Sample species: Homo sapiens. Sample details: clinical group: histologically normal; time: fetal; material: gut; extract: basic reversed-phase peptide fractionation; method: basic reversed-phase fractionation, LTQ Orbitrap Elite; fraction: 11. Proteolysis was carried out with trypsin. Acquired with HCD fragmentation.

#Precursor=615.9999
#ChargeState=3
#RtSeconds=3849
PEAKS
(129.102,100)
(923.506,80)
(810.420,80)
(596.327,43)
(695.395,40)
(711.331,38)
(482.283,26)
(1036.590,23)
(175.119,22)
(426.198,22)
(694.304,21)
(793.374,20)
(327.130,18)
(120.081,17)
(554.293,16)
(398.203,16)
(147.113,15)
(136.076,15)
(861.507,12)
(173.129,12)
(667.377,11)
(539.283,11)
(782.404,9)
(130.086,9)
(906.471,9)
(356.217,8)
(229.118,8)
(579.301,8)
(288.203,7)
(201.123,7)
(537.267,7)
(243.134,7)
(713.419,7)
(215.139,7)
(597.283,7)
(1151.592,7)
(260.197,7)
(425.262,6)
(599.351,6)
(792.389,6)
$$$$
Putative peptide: (+42.01)-DVKPDNVLLDVNGHIR
Probability: 0.99
Chemical formula: C80H132N24O26 | Monoisotopic mass: 1844.9745 Da | Bond coverage: 11 of 15 | Protein: Serine/threonine-protein kinase MRCK gamma (CDC42BPG, Q6DT37) | Location: 195-210 | Order taken from the database: D1-D5
What each peak is:
y1	175.119
a2	229.118
y2	288.203
int(PDN)	327.130
y3	425.262
int(PDNV)	426.198
y4	482.283
int(PDNVL)	539.283
y5-NH3	579.301
y5	596.327
b5	597.283
b6-NH3	694.304
y6	695.395
b6	711.331
b7-H2O	792.389
b7-NH3	793.374
y7	810.420
y8	923.506
y9	1036.590
b10	1151.592